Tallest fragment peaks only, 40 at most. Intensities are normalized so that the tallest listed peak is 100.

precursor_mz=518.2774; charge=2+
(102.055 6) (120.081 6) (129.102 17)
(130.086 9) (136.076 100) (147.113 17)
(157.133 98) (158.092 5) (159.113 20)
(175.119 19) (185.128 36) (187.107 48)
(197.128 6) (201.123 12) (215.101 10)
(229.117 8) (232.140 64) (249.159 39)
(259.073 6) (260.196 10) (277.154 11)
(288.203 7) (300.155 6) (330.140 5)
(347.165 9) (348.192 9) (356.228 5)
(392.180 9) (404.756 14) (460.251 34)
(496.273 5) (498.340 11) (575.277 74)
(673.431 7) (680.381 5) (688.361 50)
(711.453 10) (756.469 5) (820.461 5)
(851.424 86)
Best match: AIYLDIDGR (near certain, 99%)
Modified residues: none | Chemical formula: C46H74N12O15 | Monoisotopic mass: 1034.5397 Da | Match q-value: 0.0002 | From protein: High affinity cGMP-specific 3',5'-cyclic phosphodiesterase 9A (PDE9A, O76083) | Location: 12-20 | Organism: Homo sapiens
Peak assignments:
| m/z | ion |
|---|---|
| 175.119 | y1 |
| 232.140 | y2 |
| 347.165 | y3 |
| 460.251 | y4 |
| 575.277 | y5 |
| 688.361 | y6 |
| 851.424 | y7 |
| 185.128 | b2 |
| 348.192 | b3 |
| 158.092 | y1-NH3 |
| 330.140 | y3-NH3 |
| 157.133 | a2 |
| 201.123 | int LD-CO |
| 229.117 | int LD |
| 249.159 | int IY-CO |
| 277.154 | int IY |
| 392.180 | int YLD |
| 136.076 | imm. Y |

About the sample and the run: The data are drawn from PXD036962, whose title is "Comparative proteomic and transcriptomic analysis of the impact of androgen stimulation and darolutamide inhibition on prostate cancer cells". Species: Homo sapiens. Recorded for this sample: strain: VCaP; material: prostate cancer cell line. Protein cleavage by trypsin. Instrument used: Q Exactive Plus. Fragmentation used: HCD.